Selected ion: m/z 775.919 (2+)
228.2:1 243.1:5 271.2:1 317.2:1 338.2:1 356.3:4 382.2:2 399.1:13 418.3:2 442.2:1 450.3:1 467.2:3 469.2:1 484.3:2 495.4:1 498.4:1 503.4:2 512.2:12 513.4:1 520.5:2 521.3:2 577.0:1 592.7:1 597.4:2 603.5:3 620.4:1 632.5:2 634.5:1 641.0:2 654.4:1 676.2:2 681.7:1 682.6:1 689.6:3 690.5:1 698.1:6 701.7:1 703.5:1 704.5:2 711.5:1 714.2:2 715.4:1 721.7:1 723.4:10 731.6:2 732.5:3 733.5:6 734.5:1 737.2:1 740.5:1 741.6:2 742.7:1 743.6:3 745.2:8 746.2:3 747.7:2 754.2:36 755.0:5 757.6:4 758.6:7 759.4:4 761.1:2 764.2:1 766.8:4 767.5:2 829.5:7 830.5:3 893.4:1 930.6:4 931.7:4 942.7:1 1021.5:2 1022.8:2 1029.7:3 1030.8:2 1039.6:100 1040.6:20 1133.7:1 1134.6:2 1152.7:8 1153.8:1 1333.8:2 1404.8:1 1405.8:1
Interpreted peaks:
418.3 y4
741.6 y7 +SHV
1039.6 y10 +PSN
1152.7 y11 +I
641.0 y12++ +Q
698.1 y13++ +N
399.1 b3 +(carb)-LNQ
512.2 b4 +I
723.4 y7-H2O
243.1 a2
484.3 a4
513.4 b4 13C
742.7 y7 13C
1040.6 y10 13C
1153.8 y11 13C
Sequence: (carb)-LNQIPSNSHVSLAK
Assignment confidence: 85%
Not ruled out: other 15%
Elemental formula: C66H111N21O22
Theoretical neutral mass: 1549.8213 Da
Residues the ladder does not order: P5-N7, S8-V10, S11-K14

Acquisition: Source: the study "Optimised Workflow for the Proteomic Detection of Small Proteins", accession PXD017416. This sample is of Bacillus subtilis subsp. subtilis str. 168 origin. Conditions of this sample: strain: 168 trp+; material: cells; extract: Lys-C digest; method: LTQ Orbitrap Elite, CID. Ions fragmented via CID. Fragments were measured at unit resolution, so match them within 0.5 m/z.